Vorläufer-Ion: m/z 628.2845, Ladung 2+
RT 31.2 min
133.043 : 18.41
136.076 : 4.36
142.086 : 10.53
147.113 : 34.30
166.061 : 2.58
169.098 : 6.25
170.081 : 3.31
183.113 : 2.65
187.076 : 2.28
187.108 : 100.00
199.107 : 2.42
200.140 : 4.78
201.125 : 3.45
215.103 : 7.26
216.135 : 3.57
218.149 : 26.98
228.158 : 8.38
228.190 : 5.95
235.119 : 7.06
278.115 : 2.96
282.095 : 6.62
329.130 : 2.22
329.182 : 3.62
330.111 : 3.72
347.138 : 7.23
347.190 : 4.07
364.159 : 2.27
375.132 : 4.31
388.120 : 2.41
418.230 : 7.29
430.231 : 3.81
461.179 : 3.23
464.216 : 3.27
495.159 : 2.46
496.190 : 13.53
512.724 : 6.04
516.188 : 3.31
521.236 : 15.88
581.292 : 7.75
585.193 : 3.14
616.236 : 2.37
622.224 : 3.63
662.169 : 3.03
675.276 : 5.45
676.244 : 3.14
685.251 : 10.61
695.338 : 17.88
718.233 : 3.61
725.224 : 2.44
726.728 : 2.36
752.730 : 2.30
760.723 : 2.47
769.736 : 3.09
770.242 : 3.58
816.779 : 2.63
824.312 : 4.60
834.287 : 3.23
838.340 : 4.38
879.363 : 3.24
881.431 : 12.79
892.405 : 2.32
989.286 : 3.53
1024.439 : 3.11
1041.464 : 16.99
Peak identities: 147.113 is y1+ +K, 218.149 is y2+ +A, 347.190 is y3+ +E, 418.230 is y4+ +A, 581.292 is y5+ +Y, 695.338 is y6+ +N, 881.431 is y7+ +K[Carboxymethyl], 1041.464 is y8+ +C[Carbamidomethyl], 521.236 is y8++, 215.103 is b2+ +DV, 375.132 is b3+ +C[Carbamidomethyl], 675.276 is b5+ +K[Carboxymethyl]N, 838.340 is b6+ +Y, 200.140 is y2-H2O+, 201.125 is y2-NH3+, 329.182 is y3-H2O+, 1024.439 is y8-NH3+, 512.724 is y8-NH3++, 187.108 is a2+, 347.138 is a3+, 278.115 is internal NY, 461.179 is internal C[Carbamidomethyl]K[Carboxymethyl]N, 464.216 is internal K[Carboxymethyl]NY, 133.043 is C(cam) immonium, 136.076 is Y immonium
Matches:
1. DVC[Carbamidomethyl]K[Carboxymethyl]NYAEAK, likely, 75%
Precursor neutral mass: 1254.554 Da

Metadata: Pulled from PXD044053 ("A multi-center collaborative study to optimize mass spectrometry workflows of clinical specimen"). This one is from Homo sapiens. Pooled plasma or CSF digested with lab-specific protocols (in-gel, in-solution, SP3, PreOmics kits; trypsin or LysC-trypsin), iRT peptides spiked; nano/micro-flow LC on Orbitrap (Exploris, Q Exactive HF/HF-X) or timsTOF, DDA and DIA, ten replicates per setup. The digest was prepared with trypsin. The data were collected using HCD fragmentation.